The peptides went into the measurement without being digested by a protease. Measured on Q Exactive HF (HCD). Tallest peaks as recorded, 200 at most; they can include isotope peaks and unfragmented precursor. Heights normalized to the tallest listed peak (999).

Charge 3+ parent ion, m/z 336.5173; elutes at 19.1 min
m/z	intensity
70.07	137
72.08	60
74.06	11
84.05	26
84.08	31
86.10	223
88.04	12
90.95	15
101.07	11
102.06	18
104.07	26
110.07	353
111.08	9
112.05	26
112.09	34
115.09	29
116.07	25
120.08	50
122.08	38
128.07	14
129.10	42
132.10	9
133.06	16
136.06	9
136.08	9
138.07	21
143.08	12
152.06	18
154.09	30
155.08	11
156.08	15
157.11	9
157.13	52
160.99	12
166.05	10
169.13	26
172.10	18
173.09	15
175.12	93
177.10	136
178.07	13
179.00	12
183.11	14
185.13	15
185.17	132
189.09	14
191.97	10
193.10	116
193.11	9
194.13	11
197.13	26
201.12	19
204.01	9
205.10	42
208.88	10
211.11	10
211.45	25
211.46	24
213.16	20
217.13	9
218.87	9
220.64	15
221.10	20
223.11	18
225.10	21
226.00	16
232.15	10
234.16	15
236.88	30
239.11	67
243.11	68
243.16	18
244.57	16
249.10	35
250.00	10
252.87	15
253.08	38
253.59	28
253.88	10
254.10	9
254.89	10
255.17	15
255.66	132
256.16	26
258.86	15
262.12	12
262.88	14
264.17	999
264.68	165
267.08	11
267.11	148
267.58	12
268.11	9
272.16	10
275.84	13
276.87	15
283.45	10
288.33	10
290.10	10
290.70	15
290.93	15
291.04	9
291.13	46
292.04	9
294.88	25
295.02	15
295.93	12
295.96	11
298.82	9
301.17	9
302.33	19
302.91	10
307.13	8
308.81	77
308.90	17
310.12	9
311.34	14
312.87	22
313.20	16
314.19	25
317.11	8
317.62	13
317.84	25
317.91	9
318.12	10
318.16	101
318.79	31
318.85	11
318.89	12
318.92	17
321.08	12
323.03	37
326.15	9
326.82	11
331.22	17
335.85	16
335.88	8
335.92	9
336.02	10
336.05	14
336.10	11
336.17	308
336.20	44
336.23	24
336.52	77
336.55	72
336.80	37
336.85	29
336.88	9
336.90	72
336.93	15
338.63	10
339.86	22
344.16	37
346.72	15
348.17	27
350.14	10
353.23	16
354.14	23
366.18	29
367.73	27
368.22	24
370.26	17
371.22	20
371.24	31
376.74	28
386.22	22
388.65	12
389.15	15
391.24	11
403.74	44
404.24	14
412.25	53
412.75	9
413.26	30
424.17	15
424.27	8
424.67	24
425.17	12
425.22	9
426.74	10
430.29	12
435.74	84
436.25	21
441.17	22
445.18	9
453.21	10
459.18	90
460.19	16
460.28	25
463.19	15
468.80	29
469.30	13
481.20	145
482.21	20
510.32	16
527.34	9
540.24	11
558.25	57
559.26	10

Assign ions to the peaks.
175.12	y1 +R
331.22	y2 +R
430.29	y3 +V
527.34	y4 +P
264.17	y4(2+)
371.22	y6(2+) +VD
435.74	y7(2+) +E
267.11	b2 +HE
366.18	b3 +V
481.20	b4 +D
157.11	y1-18
314.19	y2-17
510.32	y4-17
255.66	y4-17(2+)
426.74	y7-18(2+)
249.10	b2-18
348.17	b3-18
463.19	b4-18
239.11	a2
453.21	a4
336.52	prec(3+)
169.13	int PV-28
197.13	int PV
353.23	int PVR
70.07	P immonium
72.08	V immonium
84.05	E-18 immonium
88.04	D immonium
102.06	E immonium
110.07	H immonium
112.09	R-17 immonium
111.08	H immonium 13C
256.16	y4-17(2+) 13C
264.68	y4(2+) 13C
268.11	b2 13C
336.85	prec(3+) 13C
436.25	y7(2+) 13C
482.21	b4 13C

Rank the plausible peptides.
HEVDPVRR
Reliability: 0.99

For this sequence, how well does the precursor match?
Compared with the calculated m/z (336.5176), the error amounts to -0.7 ppm.